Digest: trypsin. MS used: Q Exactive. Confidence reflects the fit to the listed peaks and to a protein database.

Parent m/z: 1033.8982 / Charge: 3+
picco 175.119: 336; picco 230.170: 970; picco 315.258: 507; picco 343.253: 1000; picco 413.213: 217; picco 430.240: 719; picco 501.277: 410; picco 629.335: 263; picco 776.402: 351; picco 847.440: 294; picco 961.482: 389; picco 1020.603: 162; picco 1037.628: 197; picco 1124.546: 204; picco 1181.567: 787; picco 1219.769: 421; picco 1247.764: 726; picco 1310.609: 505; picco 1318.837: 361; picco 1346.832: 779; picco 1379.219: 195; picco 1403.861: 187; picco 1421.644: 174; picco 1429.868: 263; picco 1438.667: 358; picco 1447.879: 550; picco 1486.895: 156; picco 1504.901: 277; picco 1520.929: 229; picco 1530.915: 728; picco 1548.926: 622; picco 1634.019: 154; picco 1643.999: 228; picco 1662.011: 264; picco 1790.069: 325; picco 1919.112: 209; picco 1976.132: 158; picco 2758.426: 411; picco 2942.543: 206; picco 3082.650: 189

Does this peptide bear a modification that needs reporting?
Yes. Modification entry: a TMT 6/10/11-plex tag on the N-terminus.

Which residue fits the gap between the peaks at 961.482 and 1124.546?
Gap 163.064: tyrosine (Y), residue mass 163.063.

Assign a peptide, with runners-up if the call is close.
(tmt)-LPSRPVGTPLVTTLQEGYNAFQAPSAR, 99%

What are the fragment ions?
m/z 175.119: y1
m/z 430.240: y4
m/z 501.277: y5
m/z 629.335: y6
m/z 776.402: y7
m/z 847.440: y8
m/z 961.482: y9
m/z 1124.546: y10
m/z 1181.567: y11
m/z 1310.609: y12
m/z 1438.667: y13
m/z 1379.219: y26^2
m/z 343.253: b1
m/z 1037.628: b8
m/z 1247.764: b10
m/z 1346.832: b11
m/z 1447.879: b12
m/z 1548.926: b13
m/z 1662.011: b14
m/z 1790.069: b15
m/z 1919.112: b16
m/z 1976.132: b17
m/z 413.213: y4-NH3
m/z 1421.644: y13-NH3
m/z 1020.603: b8-NH3
m/z 1429.868: b12-H2O
m/z 1530.915: b13-H2O
m/z 1643.999: b14-H2O
m/z 315.258: a1
m/z 1219.769: a10
m/z 1318.837: a11
m/z 1520.929: a13
m/z 1634.019: a14
m/z 230.170: intact tag

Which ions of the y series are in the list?
y1, y4, y5, y6, y7, y8, y9, y10, y11, y12, y13 and y26.

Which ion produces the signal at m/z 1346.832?
The ion observed at m/z 1346.832 is b11. It represents the first 11 residues (LPSRPVGTPLV), charge 1+.